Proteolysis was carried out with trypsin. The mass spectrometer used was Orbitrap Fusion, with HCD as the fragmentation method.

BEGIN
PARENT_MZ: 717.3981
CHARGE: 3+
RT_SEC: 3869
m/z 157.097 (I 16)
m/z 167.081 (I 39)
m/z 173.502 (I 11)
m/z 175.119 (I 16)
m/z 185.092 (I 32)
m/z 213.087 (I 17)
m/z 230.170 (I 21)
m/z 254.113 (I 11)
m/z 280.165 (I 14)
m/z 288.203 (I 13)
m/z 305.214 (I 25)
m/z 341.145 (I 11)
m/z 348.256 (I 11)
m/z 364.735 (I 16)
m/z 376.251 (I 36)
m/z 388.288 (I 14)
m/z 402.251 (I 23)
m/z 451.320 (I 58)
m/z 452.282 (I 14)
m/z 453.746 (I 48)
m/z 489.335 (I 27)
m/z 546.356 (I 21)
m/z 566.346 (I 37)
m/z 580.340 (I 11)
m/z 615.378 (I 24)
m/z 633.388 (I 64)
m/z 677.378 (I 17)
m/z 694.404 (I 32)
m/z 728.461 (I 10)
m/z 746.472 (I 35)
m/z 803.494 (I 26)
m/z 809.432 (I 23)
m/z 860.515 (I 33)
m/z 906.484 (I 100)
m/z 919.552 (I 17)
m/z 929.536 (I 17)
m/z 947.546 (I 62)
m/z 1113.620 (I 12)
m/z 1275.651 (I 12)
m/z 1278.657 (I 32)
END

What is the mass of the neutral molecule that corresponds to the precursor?
First m/z − 1.00728, then × 3: 2149.172 Da.

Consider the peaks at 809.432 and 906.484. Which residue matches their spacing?
The interval measures 97.052 and matches proline (P), residue mass 97.053.

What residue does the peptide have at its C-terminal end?
Lysine, i.e. K.

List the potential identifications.
(tmtpro)-ALGSLGGSPSLPDQDK(tmtpro) (90%)

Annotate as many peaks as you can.
y1 (451.320) | y2 (566.346) | y3 (694.404) | y4 (809.432) | y5 (906.484) | y5^2+ (453.746) | b1 (376.251) | b2 (489.335) | b3 (546.356) | b4 (633.388) | b5 (746.472) | b6 (803.494) | b7 (860.515) | b8 (947.546) | y3-17 (677.378) | b4-18 (615.378) | b5-18 (728.461) | b8-18 (929.536) | b10-18 (1113.620) | a1 (348.256) | a8 (919.552) | int(SP-28) (157.097) | int(SP-18) (167.081) | int(SP) (185.092) | int(PD) (213.087) | int(PDQ) (341.145) | whole tag (305.214)

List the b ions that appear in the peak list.
b1, b2, b3, b4, b5, b6, b7 and b8.

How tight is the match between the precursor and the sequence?
Taking 717.4031 as the calculated m/z, the error equals -7.0 ppm.

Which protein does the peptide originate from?
A-kinase anchor protein 12 (Akap12, Q5QD51), residues 1345 to 1360.

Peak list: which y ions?
y1, y2, y3, y4 and y5.